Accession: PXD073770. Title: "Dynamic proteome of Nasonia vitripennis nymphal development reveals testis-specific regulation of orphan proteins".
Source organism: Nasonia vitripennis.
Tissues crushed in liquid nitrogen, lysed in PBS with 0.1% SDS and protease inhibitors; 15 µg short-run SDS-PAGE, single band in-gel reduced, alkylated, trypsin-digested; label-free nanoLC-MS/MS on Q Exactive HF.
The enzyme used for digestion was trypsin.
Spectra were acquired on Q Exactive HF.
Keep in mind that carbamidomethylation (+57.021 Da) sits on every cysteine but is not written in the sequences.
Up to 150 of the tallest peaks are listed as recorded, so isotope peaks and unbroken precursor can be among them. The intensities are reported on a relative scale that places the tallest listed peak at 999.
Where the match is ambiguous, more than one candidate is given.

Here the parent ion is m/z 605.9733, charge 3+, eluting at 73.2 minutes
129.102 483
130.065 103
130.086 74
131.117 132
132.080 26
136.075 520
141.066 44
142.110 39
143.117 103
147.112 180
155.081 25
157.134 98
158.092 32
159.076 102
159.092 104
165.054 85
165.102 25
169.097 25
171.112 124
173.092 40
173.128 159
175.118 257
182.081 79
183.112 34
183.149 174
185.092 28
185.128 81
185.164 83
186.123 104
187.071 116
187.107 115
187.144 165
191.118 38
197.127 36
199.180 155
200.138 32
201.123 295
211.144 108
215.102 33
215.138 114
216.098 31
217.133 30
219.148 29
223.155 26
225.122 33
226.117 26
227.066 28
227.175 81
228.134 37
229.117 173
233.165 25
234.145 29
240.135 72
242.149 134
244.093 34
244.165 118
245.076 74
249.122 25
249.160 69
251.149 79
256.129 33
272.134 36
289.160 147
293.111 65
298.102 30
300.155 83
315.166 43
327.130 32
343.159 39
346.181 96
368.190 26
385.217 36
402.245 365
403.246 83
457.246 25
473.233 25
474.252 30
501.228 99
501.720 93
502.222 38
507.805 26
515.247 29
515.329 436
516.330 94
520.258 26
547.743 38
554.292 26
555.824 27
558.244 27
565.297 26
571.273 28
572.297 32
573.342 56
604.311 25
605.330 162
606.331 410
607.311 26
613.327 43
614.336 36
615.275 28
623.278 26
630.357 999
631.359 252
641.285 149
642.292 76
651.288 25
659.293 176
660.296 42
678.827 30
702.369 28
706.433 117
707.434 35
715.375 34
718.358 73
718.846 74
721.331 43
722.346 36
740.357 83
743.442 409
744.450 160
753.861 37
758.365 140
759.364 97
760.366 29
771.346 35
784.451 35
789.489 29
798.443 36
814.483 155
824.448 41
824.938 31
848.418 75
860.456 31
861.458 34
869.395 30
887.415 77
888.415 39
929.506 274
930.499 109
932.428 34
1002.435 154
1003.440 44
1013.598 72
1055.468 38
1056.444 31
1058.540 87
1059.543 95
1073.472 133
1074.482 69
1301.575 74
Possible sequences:
- ADKADGTVEDALDILNR: 0.99
Elemental formula: C75H126N22O30
Theoretical neutral mass: 1814.9010 Da
Precursor mass error: -1.6 ppm
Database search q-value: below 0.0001
Peak labels: internal-AL-CO = 157.134, y1-NH3 = 158.092, a2 = 159.076, internal-TV-CO = 173.128, y1 = 175.118, internal-TV-H2O = 183.112, b4-NH3^2+ = 185.092, internal-AL = 185.128, b2 = 187.071, internal-IL-CO = 199.180, internal-KA = 200.138, internal-TV = 201.123, internal-ED-H2O = 227.066, internal-IL = 227.175, internal-LN = 228.134, internal-VE = 229.117, internal-ADG = 244.093, internal-ED = 245.076, y2-NH3 = 272.134, y2 = 289.160, internal-DAL = 300.155, b3 = 315.166, b4-H2O = 368.190, y3-NH3 = 385.217, y3 = 402.245, y3 isotope = 403.246, a5 = 473.233, b5 = 501.228, b10^2+ = 501.720, b10^2+ isotope = 502.222, y4 = 515.329, y4 isotope = 516.330, b6 = 558.244, y5-NH3 = 613.327, y5-NH3 isotope = 614.336, y5 = 630.357, y5 isotope = 631.359, b7-H2O = 641.285, b7-H2O isotope = 642.292, b13^2+ = 651.288, b7 = 659.293, b7 isotope = 660.296, b8-H2O = 740.357, y6 = 743.442, y6 isotope = 744.450, b8 = 758.365, b8 isotope = 759.364, b8 2nd isotope = 760.366, y7 = 814.483, b9-H2O = 869.395, b9 = 887.415, b9 isotope = 888.415, y8 = 929.506, b10 = 1002.435, b10 isotope = 1003.440, b11-H2O = 1055.468, b11-NH3 = 1056.444, y9 = 1058.540, y9 isotope = 1059.543, b11 = 1073.472, b11 isotope = 1074.482, b13 = 1301.575